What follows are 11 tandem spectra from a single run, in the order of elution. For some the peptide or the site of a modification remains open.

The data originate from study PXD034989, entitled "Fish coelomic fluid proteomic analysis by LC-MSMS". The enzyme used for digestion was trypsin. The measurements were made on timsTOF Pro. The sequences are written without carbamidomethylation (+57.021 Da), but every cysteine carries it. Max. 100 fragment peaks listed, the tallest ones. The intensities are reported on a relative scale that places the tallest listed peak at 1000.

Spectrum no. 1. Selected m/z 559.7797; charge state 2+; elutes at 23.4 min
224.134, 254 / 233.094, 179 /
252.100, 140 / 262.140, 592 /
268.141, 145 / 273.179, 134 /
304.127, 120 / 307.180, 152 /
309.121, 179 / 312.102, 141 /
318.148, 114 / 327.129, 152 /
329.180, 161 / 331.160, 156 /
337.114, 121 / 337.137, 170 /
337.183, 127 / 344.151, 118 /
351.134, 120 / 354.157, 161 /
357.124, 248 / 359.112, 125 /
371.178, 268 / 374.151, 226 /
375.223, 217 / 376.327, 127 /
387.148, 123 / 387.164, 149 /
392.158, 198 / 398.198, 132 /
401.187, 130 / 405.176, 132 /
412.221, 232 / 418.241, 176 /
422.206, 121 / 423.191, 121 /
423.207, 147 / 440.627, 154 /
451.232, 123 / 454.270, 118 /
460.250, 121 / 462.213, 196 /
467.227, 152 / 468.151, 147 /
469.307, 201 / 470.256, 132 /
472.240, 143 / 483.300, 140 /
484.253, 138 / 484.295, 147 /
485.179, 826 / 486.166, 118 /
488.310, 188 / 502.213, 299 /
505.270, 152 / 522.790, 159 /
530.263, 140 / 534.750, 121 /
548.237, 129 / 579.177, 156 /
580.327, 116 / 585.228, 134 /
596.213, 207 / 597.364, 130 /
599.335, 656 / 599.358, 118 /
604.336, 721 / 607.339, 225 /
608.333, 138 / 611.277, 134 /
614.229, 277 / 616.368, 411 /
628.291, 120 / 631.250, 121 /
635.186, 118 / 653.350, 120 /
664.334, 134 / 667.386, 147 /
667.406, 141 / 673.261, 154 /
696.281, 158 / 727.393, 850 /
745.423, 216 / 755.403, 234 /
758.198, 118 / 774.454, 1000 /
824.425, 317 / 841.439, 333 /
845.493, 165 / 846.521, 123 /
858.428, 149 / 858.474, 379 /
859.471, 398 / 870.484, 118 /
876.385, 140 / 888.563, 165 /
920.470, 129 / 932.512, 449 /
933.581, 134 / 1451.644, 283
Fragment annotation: [(262.140, "y2 +DK"), (375.223, "y3 +I"), (488.310, "y4 +L"), (616.368, "y5 +Q"), (858.474, "y7 +NQ"), (631.250, "b5"), (599.335, "y5-NH3"), (727.393, "y6-NH3"), (841.439, "y7-NH3"), (357.124, "b3-H2O"), (485.179, "b4-H2O"), (486.166, "b4-NH3"), (614.229, "b5-NH3"), (233.094, "a2"), (374.151, "internal MNQ"), (484.253, "internal NQQL"), (502.213, "internal MNQQ"), (859.471, "y7 13C")]
Sequence: EMNQQLIDK, probability 0.99
Chemical formula: C46H79N13O17S; Observed mass: 1117.545 Da

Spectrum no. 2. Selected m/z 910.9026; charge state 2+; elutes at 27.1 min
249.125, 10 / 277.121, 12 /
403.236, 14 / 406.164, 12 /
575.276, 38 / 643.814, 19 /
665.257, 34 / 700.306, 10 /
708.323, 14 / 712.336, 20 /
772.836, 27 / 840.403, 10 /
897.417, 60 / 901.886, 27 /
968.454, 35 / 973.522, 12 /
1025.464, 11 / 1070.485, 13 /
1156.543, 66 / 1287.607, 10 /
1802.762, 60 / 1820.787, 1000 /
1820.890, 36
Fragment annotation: [(403.236, "y3 +DLR"), (575.276, "y5 +GD"), (712.336, "y6 +H"), (840.403, "y7 +Q"), (897.417, "y8 +G"), (968.454, "y9 +A"), (1156.543, "y11 +ST"), (708.323, "y13++ +MQ"), (772.836, "y14++ +E"), (277.121, "b2 +FE"), (406.164, "b3 +E"), (665.257, "b5 +MQ"), (249.125, "a2"), (901.886, "prec-H2O++"), (1820.787, "prec")]
Sequence: FEEMQSTAGQHGDDLR, probability 0.99
Chemical formula: C74H113N23O29S; Observed mass: 1819.791 Da

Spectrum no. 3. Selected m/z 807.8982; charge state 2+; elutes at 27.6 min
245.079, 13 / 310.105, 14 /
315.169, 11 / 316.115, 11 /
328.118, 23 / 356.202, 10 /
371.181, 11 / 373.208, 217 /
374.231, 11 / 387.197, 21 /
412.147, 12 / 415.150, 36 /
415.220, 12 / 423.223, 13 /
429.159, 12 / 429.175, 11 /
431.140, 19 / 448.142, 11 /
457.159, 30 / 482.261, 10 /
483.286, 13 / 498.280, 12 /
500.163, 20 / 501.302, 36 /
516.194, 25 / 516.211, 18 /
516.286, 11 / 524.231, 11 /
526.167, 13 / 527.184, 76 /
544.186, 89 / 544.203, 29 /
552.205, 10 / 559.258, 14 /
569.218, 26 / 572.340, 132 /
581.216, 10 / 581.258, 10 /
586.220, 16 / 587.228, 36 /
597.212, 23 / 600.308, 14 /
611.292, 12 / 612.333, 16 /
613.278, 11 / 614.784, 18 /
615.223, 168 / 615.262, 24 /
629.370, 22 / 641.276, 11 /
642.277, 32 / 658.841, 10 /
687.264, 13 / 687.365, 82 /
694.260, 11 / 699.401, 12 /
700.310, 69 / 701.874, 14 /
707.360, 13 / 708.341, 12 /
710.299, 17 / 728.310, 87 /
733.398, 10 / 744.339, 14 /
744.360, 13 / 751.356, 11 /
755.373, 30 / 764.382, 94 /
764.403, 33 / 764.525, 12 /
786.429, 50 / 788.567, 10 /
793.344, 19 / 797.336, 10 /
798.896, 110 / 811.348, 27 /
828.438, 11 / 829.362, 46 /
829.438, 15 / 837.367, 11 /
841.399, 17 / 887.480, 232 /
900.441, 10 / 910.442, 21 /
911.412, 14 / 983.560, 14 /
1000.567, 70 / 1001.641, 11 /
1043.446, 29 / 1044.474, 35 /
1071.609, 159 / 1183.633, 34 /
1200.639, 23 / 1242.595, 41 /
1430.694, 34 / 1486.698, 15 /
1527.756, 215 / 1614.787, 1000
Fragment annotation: [(373.208, "y3 +PEK"), (501.302, "y4 +K"), (572.340, "y5 +A"), (687.365, "y6 +D"), (786.429, "y7 +V"), (887.480, "y8 +T"), (1000.567, "y9 +L"), (1071.609, "y10 +A"), (1200.639, "y11 +E"), (1430.694, "y13 +DD"), (1527.756, "y14 +P"), (764.382, "y14++"), (415.150, "b4"), (544.186, "b5 +E"), (615.223, "b6 +A"), (728.310, "b7 +L"), (829.362, "b8 +T"), (1043.446, "b10 +VD"), (1242.595, "b12 +AK"), (483.286, "y4-H2O"), (983.560, "y9-NH3"), (1183.633, "y11-NH3"), (755.373, "y14-H2O++"), (597.212, "b6-H2O"), (710.299, "b7-H2O"), (811.348, "b8-H2O"), (613.278, "b12-NH3++"), (516.194, "a5"), (587.228, "a6"), (700.310, "a7"), (798.896, "prec-H2O++"), (1614.787, "prec"), (245.079, "internal DE"), (316.115, "internal DEA"), (415.220, "internal EALT"), (431.140, "internal DDEA"), (457.159, "internal PDDE"), (641.276, "internal PDDEAL")]
Sequence: SPDDEALTVDAKPEK, probability 0.99
Chemical formula: C68H111N17O28; Observed mass: 1613.782 Da

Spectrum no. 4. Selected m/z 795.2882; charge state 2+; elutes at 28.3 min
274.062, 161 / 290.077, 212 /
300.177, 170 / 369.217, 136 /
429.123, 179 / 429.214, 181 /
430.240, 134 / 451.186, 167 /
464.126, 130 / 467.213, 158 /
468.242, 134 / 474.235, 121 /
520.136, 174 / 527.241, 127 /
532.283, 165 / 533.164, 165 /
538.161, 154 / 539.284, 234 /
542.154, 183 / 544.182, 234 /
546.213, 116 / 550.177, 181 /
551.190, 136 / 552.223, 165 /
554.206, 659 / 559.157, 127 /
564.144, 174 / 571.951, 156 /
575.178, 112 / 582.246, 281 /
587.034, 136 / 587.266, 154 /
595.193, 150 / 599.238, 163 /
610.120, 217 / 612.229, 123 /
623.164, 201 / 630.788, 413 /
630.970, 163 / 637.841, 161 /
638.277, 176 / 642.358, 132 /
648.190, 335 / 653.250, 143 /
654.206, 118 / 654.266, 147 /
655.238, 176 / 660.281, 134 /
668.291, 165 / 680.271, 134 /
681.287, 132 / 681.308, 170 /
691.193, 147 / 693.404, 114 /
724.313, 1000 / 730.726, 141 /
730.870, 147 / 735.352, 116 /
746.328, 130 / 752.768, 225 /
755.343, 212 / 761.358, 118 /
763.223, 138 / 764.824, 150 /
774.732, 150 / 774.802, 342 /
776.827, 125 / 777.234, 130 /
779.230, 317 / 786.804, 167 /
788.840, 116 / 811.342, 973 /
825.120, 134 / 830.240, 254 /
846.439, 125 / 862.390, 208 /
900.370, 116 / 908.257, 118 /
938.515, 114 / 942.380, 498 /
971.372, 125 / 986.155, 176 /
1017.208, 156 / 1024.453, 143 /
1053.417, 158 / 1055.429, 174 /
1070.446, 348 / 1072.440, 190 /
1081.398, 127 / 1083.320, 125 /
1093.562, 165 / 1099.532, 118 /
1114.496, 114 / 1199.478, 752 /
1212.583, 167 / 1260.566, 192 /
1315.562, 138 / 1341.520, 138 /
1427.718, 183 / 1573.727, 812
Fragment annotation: [(554.206, "y4"), (724.313, "y6 +GL"), (811.342, "y7 +S"), (942.380, "y8 +M"), (1070.446, "y9 +Q"), (1199.478, "y10 +E"), (680.271, "y11++ +C"), (520.136, "b4"), (648.190, "b5 +Q"), (779.230, "b6 +M"), (1053.417, "y9-NH3"), (1341.520, "y11-H2O"), (533.164, "internal DCEQ")]
Sequence: DDCEQMSGLCSCK, probability 0.99
Chemical formula: C58H96N18O26S4; Observed mass: 1588.562 Da

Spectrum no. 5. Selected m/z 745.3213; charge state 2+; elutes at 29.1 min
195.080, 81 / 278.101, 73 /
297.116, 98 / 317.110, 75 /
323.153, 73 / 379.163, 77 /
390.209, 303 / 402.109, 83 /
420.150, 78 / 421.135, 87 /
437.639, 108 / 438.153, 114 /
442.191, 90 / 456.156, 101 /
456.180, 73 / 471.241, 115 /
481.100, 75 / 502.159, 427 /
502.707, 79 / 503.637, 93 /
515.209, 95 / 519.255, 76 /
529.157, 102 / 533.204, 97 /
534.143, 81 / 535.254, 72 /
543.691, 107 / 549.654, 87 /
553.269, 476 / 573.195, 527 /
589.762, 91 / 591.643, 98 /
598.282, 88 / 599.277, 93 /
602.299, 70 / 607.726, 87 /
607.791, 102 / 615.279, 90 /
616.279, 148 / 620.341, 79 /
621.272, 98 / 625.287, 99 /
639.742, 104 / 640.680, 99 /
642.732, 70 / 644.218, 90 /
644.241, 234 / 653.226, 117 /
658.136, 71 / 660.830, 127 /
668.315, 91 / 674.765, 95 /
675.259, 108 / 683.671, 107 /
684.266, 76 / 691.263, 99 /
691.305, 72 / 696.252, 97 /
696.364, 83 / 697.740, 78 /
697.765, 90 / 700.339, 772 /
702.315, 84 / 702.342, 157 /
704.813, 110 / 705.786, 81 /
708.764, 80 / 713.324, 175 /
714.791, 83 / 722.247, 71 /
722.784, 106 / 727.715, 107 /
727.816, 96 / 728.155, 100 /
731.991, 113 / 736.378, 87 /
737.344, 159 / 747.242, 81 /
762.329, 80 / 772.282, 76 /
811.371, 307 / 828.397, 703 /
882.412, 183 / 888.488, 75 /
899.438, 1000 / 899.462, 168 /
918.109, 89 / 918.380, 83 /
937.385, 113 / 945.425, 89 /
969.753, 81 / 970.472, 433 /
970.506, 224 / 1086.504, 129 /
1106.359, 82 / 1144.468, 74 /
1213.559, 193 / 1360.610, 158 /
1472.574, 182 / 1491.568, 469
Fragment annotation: [(390.209, "y3 +TNR"), (553.269, "y4 +Y"), (700.339, "y5 +F"), (828.397, "y6 +Q"), (899.438, "y7 +A"), (970.472, "y8 +A"), (1213.559, "y10 +QD"), (1360.610, "y11 +M[Oxidation]"), (535.254, "y4-H2O"), (811.371, "y6-NH3"), (882.412, "y7-NH3"), (598.282, "y10-H2O++"), (502.159, "b4-H2O"), (573.195, "b5-H2O"), (644.241, "b6-H2O"), (772.282, "b7-H2O"), (713.324, "prec-CH4SO++"), (379.163, "internal YTN")]
Sequence: EM[Oxidation]QDAAQFYTNR, probability 0.99
Chemical formula: C62H92N18O23S; Observed mass: 1488.628 Da

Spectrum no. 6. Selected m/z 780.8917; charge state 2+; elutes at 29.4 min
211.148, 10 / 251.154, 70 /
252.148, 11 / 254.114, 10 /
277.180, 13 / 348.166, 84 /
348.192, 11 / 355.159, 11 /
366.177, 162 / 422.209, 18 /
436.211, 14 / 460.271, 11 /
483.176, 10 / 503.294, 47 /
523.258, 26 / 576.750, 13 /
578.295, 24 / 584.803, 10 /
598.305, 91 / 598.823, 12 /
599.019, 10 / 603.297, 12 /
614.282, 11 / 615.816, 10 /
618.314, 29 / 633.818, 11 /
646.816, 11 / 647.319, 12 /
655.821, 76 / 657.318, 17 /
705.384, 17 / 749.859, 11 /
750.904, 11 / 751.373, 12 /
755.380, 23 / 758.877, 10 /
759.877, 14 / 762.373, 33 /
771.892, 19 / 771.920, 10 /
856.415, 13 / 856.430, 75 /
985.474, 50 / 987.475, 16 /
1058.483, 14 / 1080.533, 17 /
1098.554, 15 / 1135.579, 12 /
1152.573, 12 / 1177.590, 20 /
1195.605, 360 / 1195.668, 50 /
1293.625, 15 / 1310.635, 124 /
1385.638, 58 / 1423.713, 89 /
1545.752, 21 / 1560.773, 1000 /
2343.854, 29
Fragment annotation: [(503.294, "y4"), (618.314, "y5 +D"), (755.380, "y6 +H"), (856.430, "y7 +T"), (985.474, "y8 +E"), (1098.554, "y9 +L"), (1195.605, "y10 +P"), (598.305, "y10++"), (1310.635, "y11 +D"), (655.821, "y11++"), (1423.713, "y12 +L"), (251.154, "b2 +HL"), (366.177, "b3 +D"), (1058.483, "b9"), (1080.533, "y9-H2O"), (1177.590, "y10-H2O"), (1293.625, "y11-NH3"), (646.816, "y11-H2O++"), (348.166, "b3-H2O"), (771.892, "prec-H2O++"), (1560.773, "prec"), (578.295, "internal PLETH"), (647.319, "y11-H2O++ 13C")]
Sequence: HLDPLETHDTLNR, probability 0.99
Chemical formula: C66H105N21O23; Observed mass: 1559.769 Da

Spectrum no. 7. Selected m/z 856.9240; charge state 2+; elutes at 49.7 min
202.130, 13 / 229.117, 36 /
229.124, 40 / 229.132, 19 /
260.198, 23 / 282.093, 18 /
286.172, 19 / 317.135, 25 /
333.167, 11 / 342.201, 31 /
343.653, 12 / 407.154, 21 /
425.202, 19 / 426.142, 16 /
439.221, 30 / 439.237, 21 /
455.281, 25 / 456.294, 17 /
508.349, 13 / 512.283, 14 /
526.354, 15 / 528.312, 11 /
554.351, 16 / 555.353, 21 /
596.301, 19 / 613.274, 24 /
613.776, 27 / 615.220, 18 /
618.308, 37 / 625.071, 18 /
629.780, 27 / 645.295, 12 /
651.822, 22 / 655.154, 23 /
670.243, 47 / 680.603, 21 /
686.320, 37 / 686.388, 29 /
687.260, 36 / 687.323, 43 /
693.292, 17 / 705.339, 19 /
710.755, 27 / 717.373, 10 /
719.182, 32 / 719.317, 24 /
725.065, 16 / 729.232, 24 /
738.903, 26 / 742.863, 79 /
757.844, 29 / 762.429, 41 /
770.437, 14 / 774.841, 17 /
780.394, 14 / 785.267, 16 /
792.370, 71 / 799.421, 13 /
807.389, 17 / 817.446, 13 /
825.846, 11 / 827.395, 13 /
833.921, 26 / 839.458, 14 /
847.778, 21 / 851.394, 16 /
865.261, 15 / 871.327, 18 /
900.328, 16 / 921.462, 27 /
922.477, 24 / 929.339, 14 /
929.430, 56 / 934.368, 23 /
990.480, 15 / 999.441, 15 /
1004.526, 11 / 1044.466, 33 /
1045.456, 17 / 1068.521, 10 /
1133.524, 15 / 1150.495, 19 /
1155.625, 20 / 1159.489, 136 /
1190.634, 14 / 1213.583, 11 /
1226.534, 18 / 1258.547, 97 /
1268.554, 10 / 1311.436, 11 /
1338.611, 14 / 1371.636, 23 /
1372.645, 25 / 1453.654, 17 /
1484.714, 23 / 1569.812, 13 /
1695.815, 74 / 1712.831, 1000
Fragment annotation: [(260.198, "y2 +LK"), (618.308, "y5 +NED"), (705.339, "y6 +S"), (792.370, "y7 +S"), (929.430, "y8 +H"), (1044.466, "y9 +D"), (1159.489, "y10 +D"), (1258.547, "y11 +V"), (629.780, "y11++"), (1371.636, "y12 +L"), (686.320, "y12++"), (1484.714, "y13 +I"), (742.863, "y13++"), (229.117, "b2 +DI"), (342.201, "b3 +I"), (455.281, "b4 +L"), (554.351, "b5 +V"), (921.462, "b8 +DDH"), (1338.611, "b12"), (1453.654, "b13 +D"), (687.323, "y6-H2O"), (990.480, "b9-H2O"), (1712.831, "prec"), (1372.645, "y12 13C")]
Sequence: DIILVDDHSSNEDLK, probability 0.99
Chemical formula: C72H117N19O29; Observed mass: 1711.833 Da

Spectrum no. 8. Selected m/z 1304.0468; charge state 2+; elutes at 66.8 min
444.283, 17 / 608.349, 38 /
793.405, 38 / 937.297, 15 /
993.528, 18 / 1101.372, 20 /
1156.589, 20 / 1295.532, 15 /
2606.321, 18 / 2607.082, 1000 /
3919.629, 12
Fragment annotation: [(444.283, "y4"), (793.405, "y7 +ADY"), (993.528, "y9 +TV"), (1156.589, "y10 +Y"), (937.297, "b8"), (1295.532, "prec-NH3++"), (2607.082, "prec")]
Sequence: GCDEM[Oxidation]QEAYTSYYTVADYPVTK, probability 0.60
Observed mass: 2606.079 Da

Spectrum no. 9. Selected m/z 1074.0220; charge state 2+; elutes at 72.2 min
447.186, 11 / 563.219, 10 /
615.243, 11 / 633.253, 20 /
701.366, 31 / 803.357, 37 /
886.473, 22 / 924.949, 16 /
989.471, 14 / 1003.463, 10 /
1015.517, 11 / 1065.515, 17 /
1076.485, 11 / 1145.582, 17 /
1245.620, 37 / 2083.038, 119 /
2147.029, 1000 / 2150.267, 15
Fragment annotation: [(701.366, "y5"), (886.473, "y7 +GK"), (1015.517, "y8 +E"), (1245.620, "y10 +TE"), (447.186, "b4"), (633.253, "b6 +DA"), (803.357, "b8 +VA"), (1003.463, "b10 +VT"), (615.243, "b6-H2O"), (1065.515, "prec-NH3++"), (2147.029, "prec")]
Sequence: GLEM[Oxidation]DAVAVTEEGKPYFFK, probability 0.90
Chemical formula: C98H147N21O31S; Observed mass: 2146.029 Da

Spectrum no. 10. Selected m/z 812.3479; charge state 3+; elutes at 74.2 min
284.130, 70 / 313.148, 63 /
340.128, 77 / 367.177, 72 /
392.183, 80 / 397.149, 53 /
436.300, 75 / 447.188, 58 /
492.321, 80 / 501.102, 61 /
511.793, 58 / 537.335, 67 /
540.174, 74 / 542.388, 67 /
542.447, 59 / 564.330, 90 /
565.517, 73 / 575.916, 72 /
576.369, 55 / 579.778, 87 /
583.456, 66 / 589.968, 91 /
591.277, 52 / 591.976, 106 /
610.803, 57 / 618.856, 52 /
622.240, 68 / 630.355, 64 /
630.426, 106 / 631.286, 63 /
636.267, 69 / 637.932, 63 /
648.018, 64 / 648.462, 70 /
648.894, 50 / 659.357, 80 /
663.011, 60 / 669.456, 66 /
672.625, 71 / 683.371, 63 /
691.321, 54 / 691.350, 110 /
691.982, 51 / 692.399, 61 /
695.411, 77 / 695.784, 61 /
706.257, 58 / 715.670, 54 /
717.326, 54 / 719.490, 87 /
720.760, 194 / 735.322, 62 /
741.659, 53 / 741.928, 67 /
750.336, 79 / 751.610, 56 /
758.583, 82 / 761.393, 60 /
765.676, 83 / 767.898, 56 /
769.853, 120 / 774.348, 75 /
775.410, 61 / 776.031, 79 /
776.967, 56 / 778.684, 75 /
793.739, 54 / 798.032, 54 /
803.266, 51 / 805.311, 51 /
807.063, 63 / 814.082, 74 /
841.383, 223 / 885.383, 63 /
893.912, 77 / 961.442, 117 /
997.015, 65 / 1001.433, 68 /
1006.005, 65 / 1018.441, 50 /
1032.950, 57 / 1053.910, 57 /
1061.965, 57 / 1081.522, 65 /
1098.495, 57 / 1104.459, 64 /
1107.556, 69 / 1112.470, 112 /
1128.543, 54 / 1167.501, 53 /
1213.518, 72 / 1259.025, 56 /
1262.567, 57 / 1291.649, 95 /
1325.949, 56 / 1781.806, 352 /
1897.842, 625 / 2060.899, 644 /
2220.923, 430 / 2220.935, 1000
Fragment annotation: [(961.442, "y8"), (1098.495, "y9 +H"), (631.286, "y10++ +Y"), (717.326, "y12++ +AT"), (841.383, "y14++ +FT"), (1897.842, "y16 +DT"), (2060.899, "y17 +Y"), (2220.935, "y18 +C"), (540.174, "internal CYDT")]
Sequence: DVCYDTFTATYHDVGAEWER, probability 0.90
Chemical formula: C107H147N27O37S; Observed mass: 2434.022 Da

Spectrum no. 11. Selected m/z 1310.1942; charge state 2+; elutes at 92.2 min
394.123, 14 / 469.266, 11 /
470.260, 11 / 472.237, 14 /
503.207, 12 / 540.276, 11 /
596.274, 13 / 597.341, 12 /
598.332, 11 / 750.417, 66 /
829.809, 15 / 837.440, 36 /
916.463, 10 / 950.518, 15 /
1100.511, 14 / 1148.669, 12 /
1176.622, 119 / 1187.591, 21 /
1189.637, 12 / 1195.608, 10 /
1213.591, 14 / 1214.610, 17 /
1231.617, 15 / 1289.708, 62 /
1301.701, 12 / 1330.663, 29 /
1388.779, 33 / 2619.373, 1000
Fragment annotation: [(540.276, "y4"), (750.417, "y6 +PL"), (837.440, "y7 +S"), (950.518, "y8 +L"), (1176.622, "y10 +PE"), (1289.708, "y11 +L"), (1388.779, "y12 +V"), (1231.617, "b12"), (1330.663, "b13 +V"), (1100.511, "b11-H2O"), (1213.591, "b12-H2O"), (1301.701, "prec-NH3++"), (2619.373, "prec")]
Sequence: LETATVGDETTIVLPELSPLTTYR, probability 0.90
Chemical formula: C116H191N27O41; Observed mass: 2618.374 Da